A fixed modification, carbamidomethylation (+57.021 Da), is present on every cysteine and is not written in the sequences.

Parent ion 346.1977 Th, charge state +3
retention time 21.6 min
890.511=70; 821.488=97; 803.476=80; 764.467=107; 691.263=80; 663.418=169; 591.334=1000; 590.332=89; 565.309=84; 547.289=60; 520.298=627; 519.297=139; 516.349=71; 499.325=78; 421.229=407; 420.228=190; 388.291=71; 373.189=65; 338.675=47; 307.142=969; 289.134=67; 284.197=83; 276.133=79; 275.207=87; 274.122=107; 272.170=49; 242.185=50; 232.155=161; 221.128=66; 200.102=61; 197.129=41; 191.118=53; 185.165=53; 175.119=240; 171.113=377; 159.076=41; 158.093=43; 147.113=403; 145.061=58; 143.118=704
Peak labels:
* 147.113 = y1+
* 663.418 = y5+
* 764.467 = y6+
* 821.488 = y7+
* 275.207 = y2+
* 803.476 = y7-H2O+
* 499.325 = y4-NH3+
* 388.291 = y3+
* 516.349 = y4+
* 890.511 = y8-H2O+
Likeliest peptide: GASGTFQLKK
Conf.: 99%
Next best: none
Elemental formula: C46H77N13O14; Monoisotopic mass: 1035.5713 Da; Precursor error: -0.0 ppm; Explained intensity: 17%; Cleavages seen: 7 of 9; Species: Homo sapiens; Neutral mass: 1035.571 Da; Order not fixed by the main ion series: G1-S3

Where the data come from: Biological source: Homo sapiens. Experimental condition: material: laser-microdissected glomeruli (FFPE kidney biopsy); clinical group: C3 glomerulonephritis. Cleavage enzyme: trypsin.